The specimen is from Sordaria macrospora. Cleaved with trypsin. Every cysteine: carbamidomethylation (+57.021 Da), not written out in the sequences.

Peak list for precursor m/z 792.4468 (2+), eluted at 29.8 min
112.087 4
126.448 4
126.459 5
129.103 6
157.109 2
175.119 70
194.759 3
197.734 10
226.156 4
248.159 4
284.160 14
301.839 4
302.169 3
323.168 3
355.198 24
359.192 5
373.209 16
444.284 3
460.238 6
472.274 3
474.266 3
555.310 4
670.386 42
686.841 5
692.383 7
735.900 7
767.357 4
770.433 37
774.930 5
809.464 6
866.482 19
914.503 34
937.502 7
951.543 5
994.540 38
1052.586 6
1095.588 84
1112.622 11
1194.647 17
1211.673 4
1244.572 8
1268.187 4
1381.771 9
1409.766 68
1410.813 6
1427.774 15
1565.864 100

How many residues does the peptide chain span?
Its length is 16 residues.

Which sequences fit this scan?
* LSTAVTGAGRPVGLER 99%

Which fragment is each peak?
175.119: y1; 474.266: y4; 670.386: y6; 1112.622: y11; 1211.673: y12; 692.383: y14++; 735.900: y15++; 302.169: b3; 373.209: b4; 472.274: b5; 914.503: b10; 1409.766: b15; 157.109: y1-H2O; 809.464: y7-NH3; 866.482: y8-NH3; 1095.588: y11-NH3; 1194.647: y12-NH3; 284.160: b3-H2O; 355.198: b4-H2O; 555.310: b6-H2O; 994.540: b11-NH3; 1381.771: a15; 359.192: int(STAV); 112.087: immonium R-NH3

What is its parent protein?
Trehalose-6-phosphate phosphatase (SMACR_07606, A0A8S9A197), residues 122 to 137.

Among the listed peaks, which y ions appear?
y1, y4, y6, y11, y12, y14 and y15.

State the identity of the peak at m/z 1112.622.
mz=1112.622; ion=y11; description=the last 11 residues (TGAGRPVGLER), charge 1+

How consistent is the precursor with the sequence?
The error is 0.0 ppm relative to the theoretical m/z of 792.4468.